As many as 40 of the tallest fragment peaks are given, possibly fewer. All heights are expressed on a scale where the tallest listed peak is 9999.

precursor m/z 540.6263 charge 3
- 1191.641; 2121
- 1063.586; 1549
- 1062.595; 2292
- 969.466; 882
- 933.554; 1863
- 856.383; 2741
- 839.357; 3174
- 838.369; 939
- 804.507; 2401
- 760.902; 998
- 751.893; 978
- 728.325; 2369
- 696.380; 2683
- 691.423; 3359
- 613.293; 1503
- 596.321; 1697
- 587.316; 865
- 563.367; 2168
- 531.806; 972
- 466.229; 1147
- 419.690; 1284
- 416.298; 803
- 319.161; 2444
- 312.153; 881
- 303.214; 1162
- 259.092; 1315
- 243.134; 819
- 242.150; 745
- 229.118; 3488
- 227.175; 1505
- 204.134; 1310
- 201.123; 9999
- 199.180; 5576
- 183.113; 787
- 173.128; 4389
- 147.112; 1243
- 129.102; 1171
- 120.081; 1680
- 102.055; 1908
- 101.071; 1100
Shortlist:
1. VESLEEEIQFLRK, probability 99%
Mods: none
Protein: Glial fibrillary acidic protein (Gfap, P03995)
Position in protein: 187-199
Assignments:
y1	147.11
y2	303.21
y3	416.30
y4	563.37
y5	691.42
y6	804.51
y7	933.55
y8	1062.60
y8^2	531.81
y9	1191.64
y9^2	596.32
y11^2	696.38
y12^2	760.90
b2	229.12
y1-H2O	129.10
y9-H2O^2	587.32
y12-H2O^2	751.89
a2	201.12
internal IQ	242.15
internal LE	243.13
internal EE	259.09
imm(Q)	101.07
imm(E)	102.06
imm(F)	120.08

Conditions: The biological material was derived from Mus musculus. Experimental condition: strain: C57BL/10J; extract: SDS lysate, MED FASP LysC and trypsin digest. Digested with trypsin. The peptide ions were fragmented by HCD; the mass spectrometer was Q Exactive HF.